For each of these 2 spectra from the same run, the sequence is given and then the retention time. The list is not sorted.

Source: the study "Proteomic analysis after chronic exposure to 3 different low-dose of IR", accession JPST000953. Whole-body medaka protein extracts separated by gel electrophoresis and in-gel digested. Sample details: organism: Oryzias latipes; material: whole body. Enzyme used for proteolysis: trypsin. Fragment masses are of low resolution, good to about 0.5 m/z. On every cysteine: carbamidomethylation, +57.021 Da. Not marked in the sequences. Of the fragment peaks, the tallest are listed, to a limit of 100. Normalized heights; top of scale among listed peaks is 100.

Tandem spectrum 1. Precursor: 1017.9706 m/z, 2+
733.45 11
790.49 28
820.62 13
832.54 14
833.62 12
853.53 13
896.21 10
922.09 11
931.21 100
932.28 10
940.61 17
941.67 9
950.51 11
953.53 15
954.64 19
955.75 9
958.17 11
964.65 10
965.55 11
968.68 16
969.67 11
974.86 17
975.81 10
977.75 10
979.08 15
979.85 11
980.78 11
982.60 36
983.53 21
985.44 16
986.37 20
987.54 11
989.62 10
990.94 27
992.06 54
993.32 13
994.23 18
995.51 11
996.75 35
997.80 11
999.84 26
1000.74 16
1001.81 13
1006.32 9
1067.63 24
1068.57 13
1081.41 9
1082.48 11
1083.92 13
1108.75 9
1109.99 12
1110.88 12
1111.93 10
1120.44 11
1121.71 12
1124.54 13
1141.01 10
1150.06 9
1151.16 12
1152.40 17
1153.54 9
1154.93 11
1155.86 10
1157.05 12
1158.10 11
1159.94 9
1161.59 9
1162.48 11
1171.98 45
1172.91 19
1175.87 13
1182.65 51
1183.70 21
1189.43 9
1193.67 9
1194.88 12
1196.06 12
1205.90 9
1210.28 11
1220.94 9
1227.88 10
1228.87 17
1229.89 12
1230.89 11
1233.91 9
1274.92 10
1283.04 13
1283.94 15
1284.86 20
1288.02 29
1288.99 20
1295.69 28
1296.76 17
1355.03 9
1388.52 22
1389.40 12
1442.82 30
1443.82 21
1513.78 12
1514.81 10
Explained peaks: 733.45: y6, 790.49: y7, 953.53: y8, 1067.63: y9, 1182.65: y10, 1295.69: y11, 1442.82: y12, 1513.78: y13, 931.21: y16^2, 853.53: b8, 950.51: b9-H2O, 1068.57: y9+i, 1183.70: y10+i, 1296.76: y11+i, 1443.82: y12+i, 1514.81: y13+i
Call: SSPSYAFIDNYGCLLDGR (99%)
Eluted at 58.2 min

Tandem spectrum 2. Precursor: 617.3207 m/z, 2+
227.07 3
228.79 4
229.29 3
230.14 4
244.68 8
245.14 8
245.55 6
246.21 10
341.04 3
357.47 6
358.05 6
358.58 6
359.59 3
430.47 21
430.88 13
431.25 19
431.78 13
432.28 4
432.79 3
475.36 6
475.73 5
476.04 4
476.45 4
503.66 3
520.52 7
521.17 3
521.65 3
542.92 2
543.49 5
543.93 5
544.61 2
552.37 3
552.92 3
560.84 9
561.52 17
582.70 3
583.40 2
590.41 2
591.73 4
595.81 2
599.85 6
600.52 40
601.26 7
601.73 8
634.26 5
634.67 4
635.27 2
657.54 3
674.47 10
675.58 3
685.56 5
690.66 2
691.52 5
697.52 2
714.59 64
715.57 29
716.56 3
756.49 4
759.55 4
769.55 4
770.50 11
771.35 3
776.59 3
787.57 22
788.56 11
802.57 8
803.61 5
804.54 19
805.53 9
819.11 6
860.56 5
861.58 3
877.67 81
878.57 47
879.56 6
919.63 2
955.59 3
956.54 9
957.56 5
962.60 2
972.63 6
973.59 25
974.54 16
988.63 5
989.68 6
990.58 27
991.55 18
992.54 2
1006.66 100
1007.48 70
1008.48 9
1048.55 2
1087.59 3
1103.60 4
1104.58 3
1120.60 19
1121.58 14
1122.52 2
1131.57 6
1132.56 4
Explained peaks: 430.47: y3, 543.49: y4, 600.52: y5, 714.59: y6, 877.67: y7, 1006.66: y8, 1120.60: y9, 560.84: y9^2, 357.47: b3, 520.52: b4, 691.52: b6, 804.54: b7, 990.58: b8, 1087.59: b9, 697.52: y6-NH3, 860.56: y7-NH3, 988.63: y8-H2O, 674.47: b6-NH3, 787.57: b7-NH3, 972.63: b8-H2O, 973.59: b8-NH3, 675.58: b6-NH3+i, 715.57: y6+i, 788.56: b7-NH3+i, 805.53: b7+i, 861.58: y7-NH3+i, 878.57: y7+i, 974.54: b8-NH3+i, 991.55: b8+i, 1007.48: y8+i, 1121.58: y9+i
Call: INEYNGIWPK (99%)
Eluted at 51.1 min